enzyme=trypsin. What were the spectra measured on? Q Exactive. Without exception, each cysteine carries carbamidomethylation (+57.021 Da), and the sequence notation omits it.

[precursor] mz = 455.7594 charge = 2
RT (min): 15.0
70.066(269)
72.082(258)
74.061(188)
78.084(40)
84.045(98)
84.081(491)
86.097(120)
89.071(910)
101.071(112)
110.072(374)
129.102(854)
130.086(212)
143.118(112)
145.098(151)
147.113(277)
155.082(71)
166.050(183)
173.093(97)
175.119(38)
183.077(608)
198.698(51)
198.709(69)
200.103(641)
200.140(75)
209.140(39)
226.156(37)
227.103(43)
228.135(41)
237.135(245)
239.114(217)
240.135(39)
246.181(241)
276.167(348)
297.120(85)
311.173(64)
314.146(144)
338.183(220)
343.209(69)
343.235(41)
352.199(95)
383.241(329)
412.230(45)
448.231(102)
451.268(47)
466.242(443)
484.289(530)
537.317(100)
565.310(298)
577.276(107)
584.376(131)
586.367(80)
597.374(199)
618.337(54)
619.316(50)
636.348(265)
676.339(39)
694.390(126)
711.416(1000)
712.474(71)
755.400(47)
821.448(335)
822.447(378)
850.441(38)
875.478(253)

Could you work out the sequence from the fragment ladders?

With m/z 455.7594 and charge 2+, the precursor has a neutral mass of 909.504 Da.

y ladder (C-terminus first), start = water + proton (19.018):
y1 147.113: +128.095 = K
y2 246.181: +99.068 = V
y3 383.241: +137.060 = H
y4 484.289: +101.048 = T
y5 597.374: +113.085 = L/I
y6 711.416: +114.042 = N
What is left from the last y ion to MH+: 199.10 = maybe A + Q; order not shown

b fragments, read from the N-terminus, starting with one proton (1.007):
b2 200.103: +199.096 = maybe A + Q; order not shown
b3 314.146: +114.043 = N

The steps fix <gap 199.096>NLTHVK, where a mass stands for residues that they leave open. Mass does not tell L from I, so L stands for either.

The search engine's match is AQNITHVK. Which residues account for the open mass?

199.096 = AQ (calculated 199.096)
Whole peptide: calculated 909.503 Da, measured 909.504.

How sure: very high, 99%
Peak identities: immonium V at 72.082; immonium T at 74.061; immonium Q-NH3 at 84.045; immonium K-NH3 at 84.081; immonium L/I at 86.097; immonium Q at 101.071; immonium H at 110.072; y1-H2O at 129.102; y1-NH3 at 130.086; y1 at 147.113; b2-NH3 at 183.077; b2 at 200.103; internal-NI-CO at 200.140; internal-HV-CO at 209.140; internal-NI at 228.135; internal-HV at 237.135; internal-TH at 239.114; y2 at 246.181; b3-NH3 at 297.120; b3 at 314.146; internal-THV at 338.183; internal-ITH at 352.199; y3 at 383.241; internal-ITHV at 451.268; internal-NITH at 466.242; y4 at 484.289; y5 at 597.374; y6-NH3 at 694.390; y6 at 711.416; y7-NH3 at 822.447